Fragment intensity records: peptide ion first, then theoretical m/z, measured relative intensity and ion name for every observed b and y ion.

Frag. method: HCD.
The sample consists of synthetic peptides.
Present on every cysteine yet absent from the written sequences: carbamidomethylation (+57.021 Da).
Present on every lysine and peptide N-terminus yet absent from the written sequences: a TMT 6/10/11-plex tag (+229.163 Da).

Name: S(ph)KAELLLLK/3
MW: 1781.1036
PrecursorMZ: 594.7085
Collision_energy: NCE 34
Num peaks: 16
376.276 73 y1
377.717 15 b2^2+
397.169 15 b1
413.235 27 b3^2+
477.757 90 b4^2+
489.360 100 y2
534.299 75 b5^2+
590.841 92 b6^2+
602.444 100 y3
647.383 47 b7^2+
693.478 31 y8^2+
703.925 12 b8^2+
715.528 49 y4
828.612 30 y5
957.655 10 y6
1028.692 6 y7

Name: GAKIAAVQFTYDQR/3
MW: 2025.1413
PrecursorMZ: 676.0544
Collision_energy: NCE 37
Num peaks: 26
120.081 4 immonium F
175.119 22 y1
287.192 3 b1
303.178 100 y2
358.247 7 b3^2+
414.789 7 b4^2+
418.204 2 y3
450.308 21 b5^2+
485.826 34 b6^2+
535.360 22 b7^2+
581.268 1 y4
599.390 33 b8^2+
672.924 9 b9^2+
682.315 4 y5
715.487 2 b3
723.448 5 b10^2+
828.571 2 b4
829.384 4 y6
862.493 14 b12^2+
926.522 3 b13^2+
957.442 5 y7
970.645 3 b6
1056.511 2 y8
1069.713 3 b7
1127.548 2 y9
1198.585 2 y10

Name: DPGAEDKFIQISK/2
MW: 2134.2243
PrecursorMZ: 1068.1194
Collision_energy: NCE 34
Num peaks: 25
345.197 23 b1
376.276 7 y1
463.308 10 y2
499.271 1 b3
576.392 4 y3
659.856 1 b8^2+
661.434 15 y7^2+
699.351 1 b5
704.450 6 y4
716.398 2 b9^2+
718.948 3 y8^2+
780.427 6 b10^2+
783.469 2 y9^2+
814.378 8 b6
817.534 3 y5
818.987 2 y10^2+
836.969 2 b11^2+
847.498 2 y11^2+
880.485 2 b12^2+
896.024 100 y12^2+
964.603 3 y6
1171.636 1 b7
1318.704 2 b8
1321.861 2 y7
1791.042 2 y12

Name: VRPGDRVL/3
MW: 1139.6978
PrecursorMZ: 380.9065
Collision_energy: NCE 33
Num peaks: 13
132.102 33 y1
231.170 10 y2
243.174 96 b2^2+
328.690 38 y6^2+
329.239 56 b1
377.724 95 b5^2+
387.271 45 y3
406.741 15 y7^2+
455.775 12 b6^2+
502.298 23 y4
559.320 69 y5
656.373 100 y6
754.441 5 b5